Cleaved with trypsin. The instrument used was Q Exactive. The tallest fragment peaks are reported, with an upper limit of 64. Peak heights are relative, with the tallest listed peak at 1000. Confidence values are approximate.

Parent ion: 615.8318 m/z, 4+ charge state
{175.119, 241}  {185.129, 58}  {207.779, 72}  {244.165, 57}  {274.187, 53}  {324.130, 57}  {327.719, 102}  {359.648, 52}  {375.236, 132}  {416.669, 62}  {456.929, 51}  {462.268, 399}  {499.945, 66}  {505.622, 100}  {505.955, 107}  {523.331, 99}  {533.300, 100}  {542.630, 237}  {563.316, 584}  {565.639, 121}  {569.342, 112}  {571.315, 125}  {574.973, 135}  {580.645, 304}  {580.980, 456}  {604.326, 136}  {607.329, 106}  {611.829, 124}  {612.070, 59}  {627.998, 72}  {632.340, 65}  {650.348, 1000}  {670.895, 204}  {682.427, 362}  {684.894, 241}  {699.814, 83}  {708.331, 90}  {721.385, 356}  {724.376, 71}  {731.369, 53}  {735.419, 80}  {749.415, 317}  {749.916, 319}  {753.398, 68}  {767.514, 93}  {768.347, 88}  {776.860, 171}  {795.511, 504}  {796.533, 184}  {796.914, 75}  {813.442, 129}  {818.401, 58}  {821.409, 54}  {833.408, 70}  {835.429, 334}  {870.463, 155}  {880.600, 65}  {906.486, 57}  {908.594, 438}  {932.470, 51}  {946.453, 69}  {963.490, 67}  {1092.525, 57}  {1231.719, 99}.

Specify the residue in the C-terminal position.
It is arginine (R).

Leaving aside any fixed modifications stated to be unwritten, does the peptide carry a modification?
No, none.

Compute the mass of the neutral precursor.
Take the m/z, subtract 1.00728, multiply what remains by 4, and you get 2459.298 Da.

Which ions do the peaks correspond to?
175.119 → y1
185.129 → b2
274.187 → y2
324.130 → internal-HAD
375.236 → y3
456.929 → b12³⁺
462.268 → y4
499.945 → b13³⁺
523.331 → b9²⁺
542.630 → b14³⁺
563.316 → y5
569.342 → b5
580.645 → b15³⁺
580.980 → b15³⁺ M+1
604.326 → b16³⁺
632.340 → y6-H2O
650.348 → y6
682.427 → b6
684.894 → b12²⁺
699.814 → y13-NH3²⁺
708.331 → y13²⁺
721.385 → y7
749.415 → b13²⁺
749.916 → b13²⁺ M+1
767.514 → a7
768.347 → y14-NH3²⁺
776.860 → y14²⁺
795.511 → b7
813.442 → b14²⁺
818.401 → y8-NH3
833.408 → y15²⁺
835.429 → y8
870.463 → b15²⁺
880.600 → a8
908.594 → b8
946.453 → y9-NH3
963.490 → y9
1092.525 → y10
1231.719 → b11

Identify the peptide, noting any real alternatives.
  ALDRILILHADHEQNASTSTVR 0.99